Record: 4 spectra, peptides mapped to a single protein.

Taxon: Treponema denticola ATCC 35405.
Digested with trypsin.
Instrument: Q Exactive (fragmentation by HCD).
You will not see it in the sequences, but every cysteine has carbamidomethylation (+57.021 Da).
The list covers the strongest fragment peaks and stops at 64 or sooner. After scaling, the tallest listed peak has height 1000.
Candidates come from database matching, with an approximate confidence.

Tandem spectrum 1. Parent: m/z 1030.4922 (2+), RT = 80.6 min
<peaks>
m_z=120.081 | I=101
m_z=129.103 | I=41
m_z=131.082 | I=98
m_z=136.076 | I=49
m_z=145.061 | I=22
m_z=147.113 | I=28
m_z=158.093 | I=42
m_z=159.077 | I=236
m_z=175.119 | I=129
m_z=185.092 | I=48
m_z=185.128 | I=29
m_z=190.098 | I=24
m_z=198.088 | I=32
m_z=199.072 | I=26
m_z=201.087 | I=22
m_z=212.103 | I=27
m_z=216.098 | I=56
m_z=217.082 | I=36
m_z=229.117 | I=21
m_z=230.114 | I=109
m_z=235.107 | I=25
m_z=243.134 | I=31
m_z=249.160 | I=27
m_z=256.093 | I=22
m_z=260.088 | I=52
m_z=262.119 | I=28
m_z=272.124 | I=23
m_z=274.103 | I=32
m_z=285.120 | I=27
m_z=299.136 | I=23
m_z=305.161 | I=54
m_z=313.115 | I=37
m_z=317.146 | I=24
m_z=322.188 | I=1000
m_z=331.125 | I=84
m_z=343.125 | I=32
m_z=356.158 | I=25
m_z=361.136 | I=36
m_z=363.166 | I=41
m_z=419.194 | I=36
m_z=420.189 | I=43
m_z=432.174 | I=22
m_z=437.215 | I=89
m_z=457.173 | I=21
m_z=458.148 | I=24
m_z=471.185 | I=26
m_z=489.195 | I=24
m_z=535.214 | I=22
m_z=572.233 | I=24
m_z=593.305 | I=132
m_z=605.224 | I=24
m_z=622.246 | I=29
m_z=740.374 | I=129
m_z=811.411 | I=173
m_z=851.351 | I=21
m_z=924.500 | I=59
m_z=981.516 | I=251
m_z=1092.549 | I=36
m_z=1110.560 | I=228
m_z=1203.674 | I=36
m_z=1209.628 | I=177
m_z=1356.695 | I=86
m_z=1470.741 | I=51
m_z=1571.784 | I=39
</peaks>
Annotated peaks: y1 (175.12) | y2 (322.19) | y3 (437.22) | y5 (593.31) | y6 (740.37) | y7 (811.41) | y8 (924.50) | y9 (981.52) | y10 (1110.56) | y11 (1209.63) | y12 (1356.70) | y13 (1470.74) | y14 (1571.78) | b2 (159.08) | b3 (230.11) | b4 (317.15) | b6 (489.20) | b9 (851.35) | y1-NH3 (158.09) | y2-NH3 (305.16) | y3-NH3 (420.19) | y10-H2O (1092.55) | b3-H2O (212.10) | b4-H2O (299.14) | b5-H2O (356.16) | b6-H2O (471.19) | b7-H2O (572.23) | a2 (131.08) | internal SG (145.06) | internal LA (185.13) | internal TN-H2O (198.09) | internal DT-H2O (199.07) | internal TN (216.10) | internal DT (217.08) | internal VE (229.12) | internal GDT-H2O (256.09) | internal SGD (260.09) | internal NF (262.12) | internal GVD (272.12) | internal GDT (274.10) | internal DTN-H2O (313.12) | internal DTN (331.13) | internal SGDT (361.14) | internal TNF (363.17) | internal FGVD (419.19) | immonium F (120.08)
Candidate: SAASGDTNFVEGLAFGVDFR
Estimated confidence: 99%

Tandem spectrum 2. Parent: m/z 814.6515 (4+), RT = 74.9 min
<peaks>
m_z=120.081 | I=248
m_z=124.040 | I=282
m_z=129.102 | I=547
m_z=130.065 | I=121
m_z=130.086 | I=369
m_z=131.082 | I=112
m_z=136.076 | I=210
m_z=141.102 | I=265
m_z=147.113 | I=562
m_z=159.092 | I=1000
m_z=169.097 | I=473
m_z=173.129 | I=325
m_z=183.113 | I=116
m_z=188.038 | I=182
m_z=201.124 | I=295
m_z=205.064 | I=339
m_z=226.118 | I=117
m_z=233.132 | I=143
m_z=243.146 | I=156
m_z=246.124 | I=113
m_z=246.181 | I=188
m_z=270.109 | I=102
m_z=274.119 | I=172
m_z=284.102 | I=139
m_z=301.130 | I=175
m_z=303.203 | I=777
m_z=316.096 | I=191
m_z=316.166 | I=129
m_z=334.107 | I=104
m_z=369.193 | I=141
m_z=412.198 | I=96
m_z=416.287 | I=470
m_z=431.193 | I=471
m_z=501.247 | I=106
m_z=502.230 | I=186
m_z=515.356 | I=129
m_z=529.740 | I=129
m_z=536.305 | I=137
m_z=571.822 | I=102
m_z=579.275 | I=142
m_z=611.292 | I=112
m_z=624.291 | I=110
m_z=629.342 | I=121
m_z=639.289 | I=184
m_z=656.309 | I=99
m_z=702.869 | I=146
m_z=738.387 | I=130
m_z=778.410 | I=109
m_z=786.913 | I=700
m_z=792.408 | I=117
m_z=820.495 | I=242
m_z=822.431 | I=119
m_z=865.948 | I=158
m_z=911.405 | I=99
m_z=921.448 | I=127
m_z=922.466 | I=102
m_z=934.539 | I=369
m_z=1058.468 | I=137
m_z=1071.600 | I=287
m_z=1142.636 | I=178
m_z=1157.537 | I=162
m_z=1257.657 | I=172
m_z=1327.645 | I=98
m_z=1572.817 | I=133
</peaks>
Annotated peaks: y1 (147.11) | y2 (246.18) | y3 (303.20) | y4 (416.29) | y5 (515.36) | y8 (820.50) | y9 (934.54) | y10 (1071.60) | y10²⁺ (536.31) | y11 (1142.64) | y11²⁺ (571.82) | y12 (1257.66) | y13²⁺ (702.87) | y14²⁺ (738.39) | y15 (1572.82) | y15²⁺ (786.91) | y16²⁺ (822.43) | y17²⁺ (865.95) | b2 (201.12) | b4 (501.25) | b5 (629.34) | b6 (792.41) | b7 (921.45) | y1-H2O (129.10) | y1-NH3 (130.09) | b2-H2O (183.11) | b3-H2O (369.19) | b11-H2O²⁺ (624.29) | a2 (173.13) | internal AP-CO (141.10) | internal AP (169.10) | internal GM(+15.99) (205.06) | internal NK (243.15) | internal SW-CO (246.12) | internal SW (274.12) | internal WN (301.13) | internal EGM(+15.99)-H2O (316.10) | internal PAF (316.17) | internal EGM(+15.99) (334.11) | internal PAFD (431.19) | internal PAFDA (502.23) | internal PAFDAH (639.29) | immonium F (120.08) | immonium Y (136.08) | immonium W (159.09)
Candidate: LSWNKYEGTEGM(+15.99)ISAPAFDAHNGTFVIGVK
Estimated confidence: 99%

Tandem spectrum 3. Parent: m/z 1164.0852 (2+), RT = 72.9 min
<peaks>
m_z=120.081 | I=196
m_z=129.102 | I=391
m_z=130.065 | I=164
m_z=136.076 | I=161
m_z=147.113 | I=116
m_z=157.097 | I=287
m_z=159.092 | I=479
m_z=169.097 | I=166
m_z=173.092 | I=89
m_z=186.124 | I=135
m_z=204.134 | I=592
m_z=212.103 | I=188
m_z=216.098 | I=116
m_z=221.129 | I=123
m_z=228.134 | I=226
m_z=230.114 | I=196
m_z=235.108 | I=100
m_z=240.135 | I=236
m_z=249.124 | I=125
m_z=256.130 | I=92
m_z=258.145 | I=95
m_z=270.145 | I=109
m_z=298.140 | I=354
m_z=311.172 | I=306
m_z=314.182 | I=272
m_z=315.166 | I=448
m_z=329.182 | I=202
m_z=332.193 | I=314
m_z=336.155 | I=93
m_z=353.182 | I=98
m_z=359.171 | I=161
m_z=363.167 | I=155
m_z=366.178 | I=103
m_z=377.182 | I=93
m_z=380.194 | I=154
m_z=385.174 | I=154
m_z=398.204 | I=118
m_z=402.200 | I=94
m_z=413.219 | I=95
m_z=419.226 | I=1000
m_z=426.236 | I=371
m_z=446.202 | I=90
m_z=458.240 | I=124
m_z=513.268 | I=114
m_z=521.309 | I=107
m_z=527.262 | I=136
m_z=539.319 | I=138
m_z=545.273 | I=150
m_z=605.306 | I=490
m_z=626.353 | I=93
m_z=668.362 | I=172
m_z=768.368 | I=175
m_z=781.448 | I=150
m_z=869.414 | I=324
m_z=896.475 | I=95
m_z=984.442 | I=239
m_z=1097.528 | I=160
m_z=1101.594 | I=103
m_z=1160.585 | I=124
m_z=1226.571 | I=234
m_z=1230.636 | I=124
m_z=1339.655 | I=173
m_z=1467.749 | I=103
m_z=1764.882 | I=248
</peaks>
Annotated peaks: y1 (147.11) | y2 (204.13) | y3 (332.19) | y4 (419.23) | y5 (605.31) | y6 (768.37) | y7 (869.41) | y8 (984.44) | y9 (1097.53) | y10 (1226.57) | y11 (1339.66) | y12 (1467.75) | y15 (1764.88) | b2 (157.10) | b3 (228.13) | b4 (329.18) | b11 (1101.59) | b12 (1230.64) | y2-H2O (186.12) | y3-H2O (314.18) | y3-NH3 (315.17) | y4-NH3 (402.20) | b4-H2O (311.17) | b5-H2O (458.24) | b6-H2O (545.27) | a2 (129.10) | internal PA (169.10) | internal AT (173.09) | internal GAT-H2O (212.10) | internal SQ (216.10) | internal TF-CO (221.13) | internal GAT (230.11) | internal FS (235.11) | internal EK-H2O (240.14) | internal TF (249.12) | internal SPA (256.13) | internal EK (258.15) | internal PAE (298.14) | internal TFS (336.16) | internal GATF (377.18) | internal SPAE (385.17) | internal PAEK (426.24) | internal PAEKI (539.32) | internal PAEKIE (668.36) | immonium F (120.08) | immonium Y (136.08) | immonium W (159.09)
Candidate: VGATFSPAEKIEIDTYWSQGK
Estimated confidence: 99%

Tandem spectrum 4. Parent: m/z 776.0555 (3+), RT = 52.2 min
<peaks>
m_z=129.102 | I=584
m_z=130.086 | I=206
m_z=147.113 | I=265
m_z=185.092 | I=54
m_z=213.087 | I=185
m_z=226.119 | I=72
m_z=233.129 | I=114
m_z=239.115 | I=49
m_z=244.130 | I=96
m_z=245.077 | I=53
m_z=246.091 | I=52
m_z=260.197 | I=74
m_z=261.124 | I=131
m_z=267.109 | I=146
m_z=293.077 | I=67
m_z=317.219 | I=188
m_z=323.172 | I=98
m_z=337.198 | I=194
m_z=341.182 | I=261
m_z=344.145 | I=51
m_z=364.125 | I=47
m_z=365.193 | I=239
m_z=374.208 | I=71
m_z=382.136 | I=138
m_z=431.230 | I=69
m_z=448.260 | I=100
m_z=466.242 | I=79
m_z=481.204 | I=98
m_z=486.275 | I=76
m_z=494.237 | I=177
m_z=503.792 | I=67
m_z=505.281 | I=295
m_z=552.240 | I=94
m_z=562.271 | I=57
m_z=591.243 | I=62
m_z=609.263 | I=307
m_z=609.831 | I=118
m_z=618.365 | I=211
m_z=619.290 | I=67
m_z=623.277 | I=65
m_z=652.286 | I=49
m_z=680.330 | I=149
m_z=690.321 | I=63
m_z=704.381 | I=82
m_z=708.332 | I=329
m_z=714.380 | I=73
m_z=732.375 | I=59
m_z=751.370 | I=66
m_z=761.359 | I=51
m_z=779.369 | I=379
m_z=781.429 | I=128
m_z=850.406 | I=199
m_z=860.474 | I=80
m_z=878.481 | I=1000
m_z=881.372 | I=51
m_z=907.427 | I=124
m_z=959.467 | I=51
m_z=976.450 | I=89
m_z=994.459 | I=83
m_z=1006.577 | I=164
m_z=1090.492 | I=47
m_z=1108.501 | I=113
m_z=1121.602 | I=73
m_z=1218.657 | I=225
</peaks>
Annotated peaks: y1 (147.11) | y2 (260.20) | y3 (317.22) | y4 (448.26) | y5 (505.28) | y6 (618.37) | y7 (781.43) | y8 (878.48) | y9 (1006.58) | y9²⁺ (503.79) | y10 (1121.60) | y11 (1218.66) | y11²⁺ (609.83) | b4 (365.19) | b5 (494.24) | b6 (609.26) | b7 (708.33) | b8 (779.37) | b9 (850.41) | b10 (907.43) | b11 (994.46) | b12 (1108.50) | y1-H2O (129.10) | y1-NH3 (130.09) | y4-NH3 (431.23) | b7-H2O (690.32) | b8-H2O (761.36) | b11-H2O (976.45) | b12-H2O (1090.49) | b14-NH3²⁺ (652.29) | a4 (337.20) | a5 (466.24) | a8 (751.37) | internal PD-CO (185.09) | internal PD (213.09) | internal PY-CO (233.13) | internal HE-CO (239.12) | internal DK (244.13) | internal ED (245.08) | internal GMG (246.09) | internal PY (261.12) | internal HE (267.11) | internal PDK (341.18) | internal EDV (344.15) | internal HED-H2O (364.13) | internal PYL (374.21) | internal HED (382.14) | internal VHED (481.20) | internal PYLGM (562.27) | internal PYLGMG (619.29) | internal PDKPYL (714.38)
Candidate: AGVHEDVAAGSNPDKPYLGMGLK
Estimated confidence: 99%

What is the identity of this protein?
Major outer sheath protein (TDE_0405, F7IWF6).

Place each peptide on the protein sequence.
AGVHEDVAAGSNPDKPYLGMGLK (309-331), SAASGDTNFVEGLAFGVDFR (405-424), VGATFSPAEKIEIDTYWSQGK (490-510), LSWNKYEGTEGMISAPAFDAHNGTFVIGVK (511-540).

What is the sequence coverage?
94 of 543 amino acid residues (17%).